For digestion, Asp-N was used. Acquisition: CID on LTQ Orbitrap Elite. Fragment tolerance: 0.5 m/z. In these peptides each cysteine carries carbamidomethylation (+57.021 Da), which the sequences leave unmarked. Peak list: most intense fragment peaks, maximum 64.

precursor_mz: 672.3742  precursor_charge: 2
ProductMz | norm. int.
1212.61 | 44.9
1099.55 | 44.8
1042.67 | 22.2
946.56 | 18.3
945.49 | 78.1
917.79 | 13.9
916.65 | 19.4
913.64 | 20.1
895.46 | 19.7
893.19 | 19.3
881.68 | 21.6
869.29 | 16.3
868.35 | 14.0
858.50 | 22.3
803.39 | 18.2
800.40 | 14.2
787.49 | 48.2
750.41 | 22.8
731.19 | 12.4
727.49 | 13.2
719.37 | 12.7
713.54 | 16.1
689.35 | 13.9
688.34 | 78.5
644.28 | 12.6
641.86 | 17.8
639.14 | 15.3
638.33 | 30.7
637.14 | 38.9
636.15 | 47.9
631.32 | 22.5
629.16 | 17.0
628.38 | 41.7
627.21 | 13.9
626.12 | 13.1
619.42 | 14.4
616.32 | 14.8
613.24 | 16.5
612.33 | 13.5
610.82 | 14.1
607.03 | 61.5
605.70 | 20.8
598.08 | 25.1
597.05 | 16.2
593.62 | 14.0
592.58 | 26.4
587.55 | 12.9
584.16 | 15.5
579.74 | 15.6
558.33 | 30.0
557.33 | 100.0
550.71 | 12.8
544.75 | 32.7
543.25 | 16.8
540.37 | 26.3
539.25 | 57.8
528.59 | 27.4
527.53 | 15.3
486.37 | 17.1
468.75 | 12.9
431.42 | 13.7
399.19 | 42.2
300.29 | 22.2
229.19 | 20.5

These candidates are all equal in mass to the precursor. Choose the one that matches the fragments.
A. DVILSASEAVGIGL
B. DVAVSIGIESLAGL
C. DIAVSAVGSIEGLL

C (DIAVSAVGSIEGLL).

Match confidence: secure, 99%
Interpreted peaks: 229.19 [b2+]; 300.29 [b3+]; 399.19 [b4+]; 486.37 [b5+]; 539.25 [b6-H2O+]; 540.37 [b6-H2O+ M+1]; 557.33 [b6+]; 558.33 [b6+ M+1]; 631.32 [y6+]; 688.34 [y7+]; 689.35 [y7+ M+1]; 787.49 [y8+]; 800.40 [b9+]; 858.50 [y9+]; 895.46 [b10-H2O+]; 913.64 [b10+]; 945.49 [y10+]; 946.56 [y10+ M+1]; 1042.67 [b11+]; 1099.55 [b12+]; 1212.61 [b13+]